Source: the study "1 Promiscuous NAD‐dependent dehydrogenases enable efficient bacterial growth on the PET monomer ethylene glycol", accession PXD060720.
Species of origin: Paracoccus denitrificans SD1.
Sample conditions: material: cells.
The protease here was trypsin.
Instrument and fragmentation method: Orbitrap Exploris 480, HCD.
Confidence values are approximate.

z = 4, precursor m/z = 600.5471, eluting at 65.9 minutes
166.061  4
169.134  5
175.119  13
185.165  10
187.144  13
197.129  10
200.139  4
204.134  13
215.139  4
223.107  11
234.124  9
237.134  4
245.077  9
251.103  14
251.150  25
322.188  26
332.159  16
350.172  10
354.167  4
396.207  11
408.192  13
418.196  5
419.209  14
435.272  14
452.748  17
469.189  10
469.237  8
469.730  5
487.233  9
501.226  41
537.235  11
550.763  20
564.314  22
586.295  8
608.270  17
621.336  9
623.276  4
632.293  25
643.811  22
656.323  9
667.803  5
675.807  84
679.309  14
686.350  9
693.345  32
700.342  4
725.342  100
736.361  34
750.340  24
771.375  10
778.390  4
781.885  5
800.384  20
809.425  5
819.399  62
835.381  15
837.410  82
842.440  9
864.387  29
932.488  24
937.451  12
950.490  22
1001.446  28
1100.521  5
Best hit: LHALEGDTIVSYVHNAAAEGM[Oxidation]GK, probability 99%
Modified residues: oxidation on M21 | Cleavages seen: 19 of 22 | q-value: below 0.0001 | Taxon: Paracoccus denitrificans | Observed mass: 2398.159 Da | Stretches of unproven order: L1-H2, G20-M21, G22-K23
Assignments: 204.13 = y2 +GK | 408.19 = y4 +GM[Oxidation] | 537.24 = y5 +E | 608.27 = y6 +A | 679.31 = y7 +A | 750.34 = y8 +A | 864.39 = y9 +N | 1001.45 = y10 +H | 501.23 = y10(2+) | 1100.52 = y11 +V | 550.76 = y11(2+) | 632.29 = y12(2+) +Y | 675.81 = y13(2+) +S | 725.34 = y14(2+) +V | 781.89 = y15(2+) +I | 251.15 = b2 +LH | 322.19 = b3 +A | 435.27 = b4 +L | 564.31 = b5 +E | 621.34 = b6 +G | 736.36 = b7 +D | 837.41 = b8 +T | 419.21 = b8(2+) | 950.49 = b9 +I | 686.35 = y8-64 | 937.45 = y10-64 | 643.81 = y13-64(2+) | 693.35 = y14-64(2+) | 819.40 = b8-18 | 932.49 = b9-18 | 187.14 = TI-28 internal | 197.13 = TI-18 internal | 215.14 = TI internal | 223.11 = SY-28 internal | 237.13 = VH internal | 251.10 = SY internal | 332.16 = VSY-18 internal | 350.17 = VSY internal | 487.23 = SYVH internal